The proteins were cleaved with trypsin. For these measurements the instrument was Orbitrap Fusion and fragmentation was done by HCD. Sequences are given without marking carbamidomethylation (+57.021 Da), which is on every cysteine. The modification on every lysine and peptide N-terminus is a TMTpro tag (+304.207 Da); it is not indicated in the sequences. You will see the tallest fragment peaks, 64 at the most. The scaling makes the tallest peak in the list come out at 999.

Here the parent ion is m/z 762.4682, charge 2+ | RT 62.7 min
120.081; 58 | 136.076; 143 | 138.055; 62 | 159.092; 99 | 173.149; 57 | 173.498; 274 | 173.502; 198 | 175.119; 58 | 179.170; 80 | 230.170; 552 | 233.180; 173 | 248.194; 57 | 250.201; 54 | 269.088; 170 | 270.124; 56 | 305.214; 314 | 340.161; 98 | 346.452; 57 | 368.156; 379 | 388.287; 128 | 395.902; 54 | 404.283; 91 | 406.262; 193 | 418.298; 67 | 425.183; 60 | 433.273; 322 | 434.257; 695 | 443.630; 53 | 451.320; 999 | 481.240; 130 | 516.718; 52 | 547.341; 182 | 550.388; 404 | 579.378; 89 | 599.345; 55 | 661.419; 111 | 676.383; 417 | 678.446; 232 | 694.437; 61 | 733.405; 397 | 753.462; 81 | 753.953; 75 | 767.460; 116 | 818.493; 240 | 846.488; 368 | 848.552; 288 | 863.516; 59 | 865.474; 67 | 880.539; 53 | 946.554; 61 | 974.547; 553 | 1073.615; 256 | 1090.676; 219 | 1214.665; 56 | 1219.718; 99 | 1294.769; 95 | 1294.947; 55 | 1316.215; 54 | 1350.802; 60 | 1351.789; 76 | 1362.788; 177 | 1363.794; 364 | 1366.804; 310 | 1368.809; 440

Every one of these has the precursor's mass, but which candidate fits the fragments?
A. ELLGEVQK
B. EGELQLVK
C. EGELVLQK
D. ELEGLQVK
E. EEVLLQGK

ELEGLQVK, candidate D. Matched b and y ions per candidate: 8 for A, 7 for B, 6 for C, 12 for D and 4 for E.

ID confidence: firm
Fragment assignments:
- 451.32: y1
- 550.39: y2
- 678.45: y3
- 848.55: y5
- 1090.68: y7
- 434.26: b1
- 547.34: b2
- 676.38: b3
- 733.41: b4
- 846.49: b5
- 974.55: b6
- 1073.62: b7
- 661.42: y3-NH3
- 406.26: a1
- 818.49: a5
- 946.55: a6
- 753.46: prec-H2O++
- 753.95: prec-NH3++
- 305.21: cleaved tag